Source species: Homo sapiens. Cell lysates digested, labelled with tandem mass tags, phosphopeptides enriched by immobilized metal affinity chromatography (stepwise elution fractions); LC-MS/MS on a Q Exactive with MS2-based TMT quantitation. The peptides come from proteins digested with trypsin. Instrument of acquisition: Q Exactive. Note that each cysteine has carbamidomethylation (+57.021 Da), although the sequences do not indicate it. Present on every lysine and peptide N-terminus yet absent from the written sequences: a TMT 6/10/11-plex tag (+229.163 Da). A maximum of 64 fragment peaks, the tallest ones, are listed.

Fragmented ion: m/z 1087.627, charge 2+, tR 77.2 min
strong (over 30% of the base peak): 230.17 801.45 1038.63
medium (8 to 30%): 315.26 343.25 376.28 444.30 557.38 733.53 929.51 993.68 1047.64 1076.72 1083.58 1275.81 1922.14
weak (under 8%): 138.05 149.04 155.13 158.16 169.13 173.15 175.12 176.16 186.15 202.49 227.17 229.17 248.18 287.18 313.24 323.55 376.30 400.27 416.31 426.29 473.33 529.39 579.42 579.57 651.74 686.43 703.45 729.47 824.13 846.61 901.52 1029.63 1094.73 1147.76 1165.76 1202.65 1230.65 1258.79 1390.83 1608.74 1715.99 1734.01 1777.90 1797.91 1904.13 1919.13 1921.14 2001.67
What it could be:
* LTLEDQAT(ph)FIKK | 99%
Calculated mass: 2173.2368 Da; Share of listed intensity explained: 69%; Bond coverage: 10 of 11; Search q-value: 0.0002; Order not shown by the fragments: A7-T8
Explained peaks: 376.28 = y1; 733.53 = y2; 846.61 = y3; 993.68 = y4; 343.25 = b1; 444.30 = b2; 557.38 = b3; 686.43 = b4; 801.45 = b5; 929.51 = b6; 1076.72 = y5-H3PO4; 1147.76 = y6-H3PO4; 1275.81 = y7-H3PO4; 1390.83 = y8-H3PO4; 1734.01 = y11-H3PO4; 426.29 = b2-H2O; 1083.58 = b8-H3PO4; 1230.65 = b9-H3PO4; 315.26 = a1; 416.31 = a2; 529.39 = a3; 901.52 = a6; 1038.63 = precursor-H3PO4++; 230.17 = cleaved tag